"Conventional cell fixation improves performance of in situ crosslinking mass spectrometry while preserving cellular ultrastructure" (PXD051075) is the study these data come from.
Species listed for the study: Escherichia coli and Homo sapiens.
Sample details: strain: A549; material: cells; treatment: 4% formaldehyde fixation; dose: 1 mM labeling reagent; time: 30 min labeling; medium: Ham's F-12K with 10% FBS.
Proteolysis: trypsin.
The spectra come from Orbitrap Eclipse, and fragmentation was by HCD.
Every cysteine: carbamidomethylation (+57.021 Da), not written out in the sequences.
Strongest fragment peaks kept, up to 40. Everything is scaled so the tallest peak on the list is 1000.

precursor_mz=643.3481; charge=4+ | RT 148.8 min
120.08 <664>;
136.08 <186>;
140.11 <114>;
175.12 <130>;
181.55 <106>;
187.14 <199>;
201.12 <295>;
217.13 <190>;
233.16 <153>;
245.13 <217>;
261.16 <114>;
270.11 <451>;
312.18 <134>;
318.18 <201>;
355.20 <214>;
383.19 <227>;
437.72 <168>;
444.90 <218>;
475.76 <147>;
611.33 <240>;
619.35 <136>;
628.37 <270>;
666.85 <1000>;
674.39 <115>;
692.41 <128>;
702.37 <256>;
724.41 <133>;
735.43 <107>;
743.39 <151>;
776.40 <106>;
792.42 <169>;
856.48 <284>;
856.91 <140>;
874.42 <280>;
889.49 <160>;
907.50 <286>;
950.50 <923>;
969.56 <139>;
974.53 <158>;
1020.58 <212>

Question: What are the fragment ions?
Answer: 175.12 = y1; 312.18 = y2; 611.33 = y5; 724.41 = y6; 950.50 = y8; 475.76 = y8(2+); 355.20 = y9(3+); 666.85 = y12(2+); 444.90 = y12(3+); 702.37 = y13(2+); 692.41 = b6; 907.50 = b8; 1020.58 = b9; 674.39 = b6-18; 889.49 = b8-18; 201.12 = internal VT; 233.16 = internal LF-28; 261.16 = internal LF; 270.11 = internal PGD; 383.19 = internal PGDL; 120.08 = imm F

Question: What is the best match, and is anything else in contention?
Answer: LQHVTISQLFAPGDLPELGLEHR (99%)

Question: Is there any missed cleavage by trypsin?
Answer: The peptide contains none.

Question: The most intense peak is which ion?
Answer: The ion at m/z 666.85 is y12(2+), corresponding to the last 12 residues (PGDLPELGLEHR), charge 2+.

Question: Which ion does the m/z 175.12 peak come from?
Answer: Ion y1 is the peak at m/z 175.12: the last residue (R), charge 1+.

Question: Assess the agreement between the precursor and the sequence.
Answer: The error is -0.8 ppm, given a calculated m/z of 643.3486.